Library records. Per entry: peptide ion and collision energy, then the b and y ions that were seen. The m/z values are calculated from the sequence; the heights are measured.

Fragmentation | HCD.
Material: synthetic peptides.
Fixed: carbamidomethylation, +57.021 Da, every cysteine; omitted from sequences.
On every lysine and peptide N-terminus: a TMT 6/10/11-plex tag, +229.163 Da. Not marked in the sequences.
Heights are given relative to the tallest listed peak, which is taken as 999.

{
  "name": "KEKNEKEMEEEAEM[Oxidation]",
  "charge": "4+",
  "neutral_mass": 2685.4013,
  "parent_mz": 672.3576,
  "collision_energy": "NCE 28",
  "mzs": [166.053, 295.096, 366.133, 439.610, 558.695, 601.710, 645.390, 688.404, 731.418, 774.432, 798.112, 841.126],
  "intensities": [490, 80, 50, 10, 20, 40, 40, 90, 120, 420, 579, 999],
  "assignment": ["y1", "y2", "y3", "b5 3+", "b6 3+", "b7 3+", "b8 3+", "b9 3+", "b10 3+", "b11 3+", "b12 3+", "b13 3+"]
}

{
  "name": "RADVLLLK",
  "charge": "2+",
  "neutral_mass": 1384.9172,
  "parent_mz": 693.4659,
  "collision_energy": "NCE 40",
  "mzs": [336.206, 376.276, 386.271, 392.748, 449.290, 457.308, 489.360, 572.335, 602.444, 671.404, 715.528, 784.488, 814.596, 897.572, 929.623, 1000.660, 1010.656],
  "intensities": [20, 689, 320, 40, 50, 100, 370, 999, 240, 150, 190, 150, 370, 230, 80, 200, 170],
  "assignment": ["b4 2+", "y1", "b1", "b5 2+", "b6 2+", "b2", "y2", "b3", "y3", "b4", "y4", "b5", "y5", "b6", "y6", "y7", "b7"]
}

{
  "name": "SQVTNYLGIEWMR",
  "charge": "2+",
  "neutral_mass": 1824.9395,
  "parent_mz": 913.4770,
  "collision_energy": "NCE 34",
  "mzs": [175.119, 317.202, 445.261, 492.239, 544.329, 645.377, 759.420, 791.387, 904.471, 922.483, 1035.567, 1092.589, 1181.577, 1205.673, 1282.625, 1334.715, 1381.693, 1651.835],
  "intensities": [973, 589, 845, 538, 512, 179, 538, 359, 999, 768, 384, 819, 179, 410, 743, 589, 384, 128],
  "assignment": ["y1", "b1", "b2", "y3", "b3", "b4", "b5", "y6", "y7", "b6", "b7", "b8", "y9", "b9", "y10", "b10", "y11", "b12"]
}